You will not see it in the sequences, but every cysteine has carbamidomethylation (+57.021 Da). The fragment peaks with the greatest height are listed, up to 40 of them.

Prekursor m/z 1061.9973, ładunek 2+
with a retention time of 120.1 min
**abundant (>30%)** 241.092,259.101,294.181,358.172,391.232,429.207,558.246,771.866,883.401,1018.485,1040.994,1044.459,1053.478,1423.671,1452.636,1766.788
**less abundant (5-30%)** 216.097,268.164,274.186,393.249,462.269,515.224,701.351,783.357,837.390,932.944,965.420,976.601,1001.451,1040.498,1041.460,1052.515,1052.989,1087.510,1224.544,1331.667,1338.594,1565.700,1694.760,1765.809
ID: (+43.01)-SQVAELNDDDKDDEIVFK
Certainty: 90%
Molecular formula: C89H139N23O37
Precursor mass error: +4.6 ppm
Cleavages seen: 8 of 17
Protein's organism: Homo sapiens
Order not shown by the fragments: S1-Q2, D8-I15, F17-K18
Labelled peaks:
294.181,y2
393.249,y3
1338.594,y11
1452.636,y12
1565.700,y13
783.357,y13^2+
1694.760,y14
1765.809,y15
883.401,y15^2+
932.944,y16^2+
259.101,b2
358.172,b3
429.207,b4
558.246,b5
241.092,b2-H2O
1052.989,precursor-H2O^2+
1053.478,precursor-NH3^2+

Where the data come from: Material from Homo sapiens was analysed. enzyme=trypsin. Fragmentation was carried out by HCD.